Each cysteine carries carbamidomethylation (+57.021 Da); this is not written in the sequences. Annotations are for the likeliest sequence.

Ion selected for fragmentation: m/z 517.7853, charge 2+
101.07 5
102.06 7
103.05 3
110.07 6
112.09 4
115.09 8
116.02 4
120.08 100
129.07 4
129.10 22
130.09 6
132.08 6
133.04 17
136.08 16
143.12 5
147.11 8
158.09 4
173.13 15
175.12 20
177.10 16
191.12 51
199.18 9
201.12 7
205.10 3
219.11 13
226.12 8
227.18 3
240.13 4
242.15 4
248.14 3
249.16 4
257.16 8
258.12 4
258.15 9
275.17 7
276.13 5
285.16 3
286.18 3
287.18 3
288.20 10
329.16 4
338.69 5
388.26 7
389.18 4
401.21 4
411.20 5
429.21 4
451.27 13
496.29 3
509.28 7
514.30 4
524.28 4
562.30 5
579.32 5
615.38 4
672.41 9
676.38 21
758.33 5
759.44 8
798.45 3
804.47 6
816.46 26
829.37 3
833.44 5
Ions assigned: 101.07 (imm. Q); 120.08 (imm. F); 129.10 (y1-H2O); 130.09 (y1-NH3); 147.11 (y1); 177.10 (internal FG-CO); 191.12 (a2); 199.18 (internal LL-CO); 205.10 (internal FG); 219.11 (b2); 227.18 (internal LL); 242.15 (internal LQ); 248.14 (a3); 257.16 (y2-H2O); 258.12 (b3-H2O); 258.15 (y2-NH3); 275.17 (y2); 276.13 (b3); 285.16 (internal GGGL); 388.26 (y3); 615.38 (y6); 672.41 (y7); 759.44 (y8); 798.45 (y9-H2O); 816.46 (y9)
Plausible peptides:
* AFGSGGGLLQK (0.99)
Mods: none
Share of listed intensity explained: 56%
Cleavages seen: 7 of 10
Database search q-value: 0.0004
Protein match: Nicotinamide phosphoribosyltransferase (NAMPT, P43490)
Species: Homo sapiens
Residues whose order the peaks leave open: A1-F2, G6-L8

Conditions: Organisms in this study: Mycobacterium tuberculosis and Homo sapiens. Sample details: extract: FASP tryptic digest. The sample was digested using trypsin. Instrument used: Q Exactive. Fragmentation used: HCD.